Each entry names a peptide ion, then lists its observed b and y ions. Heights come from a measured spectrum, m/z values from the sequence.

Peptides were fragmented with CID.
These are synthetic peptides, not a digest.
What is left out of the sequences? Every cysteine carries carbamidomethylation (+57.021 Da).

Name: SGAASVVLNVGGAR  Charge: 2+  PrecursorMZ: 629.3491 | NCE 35
175.119|1 y1
216.098|3 b3
246.156|3 y2
287.135|5 b4
303.178|24 y3
360.199|35 y4
374.167|5 b5
393.235|1 y8²⁺
442.769|1 y9²⁺
459.267|17 y5
473.235|19 b6
486.285|1 y10²⁺
521.804|4 y11²⁺
557.322|2 y12²⁺
572.304|20 b7
573.310|62 y6
685.388|20 b8
686.394|66 y7
785.463|100 y8
799.431|7 b9
884.531|22 y9
898.499|23 b10
955.521|20 b11
971.563|19 y10
1012.542|3 b12
1042.600|2 y11
1083.579|4 b13
1113.637|1 y12
1170.659|1 y13

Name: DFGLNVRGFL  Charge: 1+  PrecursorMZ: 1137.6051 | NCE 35
320.124|1 b3
336.192|1 y3
433.208|1 b4
492.293|1 y4
547.251|1 b5
591.361|2 y5
646.320|2 b6
705.404|1 y6
802.421|9 b7
818.488|1 y7
859.442|1 b8
875.510|3 y8
1006.510|4 b9
1022.578|100 y9

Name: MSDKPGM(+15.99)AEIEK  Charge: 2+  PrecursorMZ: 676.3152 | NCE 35
219.080|2 b2
276.155|4 y2
334.107|8 b3
389.239|5 y3
445.718|2 y8²⁺
462.202|12 b4
482.199|3 b9²⁺
509.766|25 y9²⁺
518.282|3 y4
538.741|1 b10²⁺
559.254|7 b5
567.279|12 y10²⁺
589.319|4 y5
603.263|8 b11²⁺
610.795|13 y11²⁺
736.355|3 y6
763.311|4 b7
793.376|5 y7
834.348|3 b8
890.429|100 y8
963.391|10 b9
1018.524|4 y9
1076.475|9 b10
1133.551|1 y10
1205.518|12 b11
1220.583|1 y11

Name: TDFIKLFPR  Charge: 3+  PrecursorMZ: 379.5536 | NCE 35
136.589|1 y2²⁺
175.119|1 y1
210.124|1 y3²⁺
217.082|14 b2
266.666|2 y4²⁺
272.172|6 y2
303.168|1 b5²⁺
330.713|3 y5²⁺
359.710|1 b6²⁺
364.150|2 b3
387.255|3 y6²⁺
419.240|4 y3
433.245|1 b7²⁺
460.789|100 y7²⁺
477.234|1 b4
481.771|1 b8²⁺
518.303|10 y8²⁺
532.324|3 y4
605.329|1 b5
660.419|1 y5
718.413|1 b6
773.503|1 y6
865.482|1 b7
962.535|1 b8

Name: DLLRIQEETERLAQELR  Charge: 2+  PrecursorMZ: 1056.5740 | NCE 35
288.203|1 y2
342.202|1 b3
417.246|1 y3
498.303|2 b4
499.269|1 b8²⁺
507.788|1 y8²⁺
545.304|1 y4
558.312|1 y9²⁺
611.388|1 b5
614.314|1 b10²⁺
616.341|2 y5
622.833|1 y10²⁺
687.355|1 y11²⁺
692.365|1 b11²⁺
729.425|9 y6
739.446|4 b6
748.907|1 b12²⁺
751.384|1 y12²⁺
784.426|1 b13²⁺
807.926|3 y13²⁺
848.455|2 b14²⁺
868.489|20 b7
885.526|13 y7
885.977|13 y14²⁺
912.976|10 b15²⁺
942.518|3 y15²⁺
969.518|50 b16²⁺
997.531|10 b8
999.061|100 y16²⁺
1014.569|3 y8
1098.579|4 b9
1115.617|7 y9
1227.622|17 b10
1244.659|10 y10
1373.702|1 y11
1383.723|1 b11
1496.807|1 b12
1501.760|1 y12
1567.844|1 b13
1614.845|2 y13
1695.902|2 b14
1824.945|4 b15
1938.029|2 b16

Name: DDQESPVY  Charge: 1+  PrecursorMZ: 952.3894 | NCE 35
281.150|1 y2
359.120|1 b3
378.202|59 y3
465.234|22 y4
488.162|3 b4
575.194|37 b5
594.277|3 y5
672.247|6 b6
722.336|3 y6
771.316|100 b7
837.362|1 y7

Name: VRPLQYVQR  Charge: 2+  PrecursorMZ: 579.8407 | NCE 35
175.119|3 y1
256.177|16 b2
297.690|1 b5²⁺
303.178|1 y2
347.188|1 y5²⁺
353.230|1 b3
379.221|2 b6²⁺
402.246|2 y3
403.730|1 y6²⁺
428.756|1 b7²⁺
452.256|14 y7²⁺
466.314|2 b4
492.785|2 b8²⁺
530.307|3 y8²⁺
565.309|6 y4
594.372|5 b5
693.368|8 y5
757.436|7 b6
806.452|3 y6
856.504|13 b7
903.505|100 y7
984.562|20 b8
1059.606|1 y8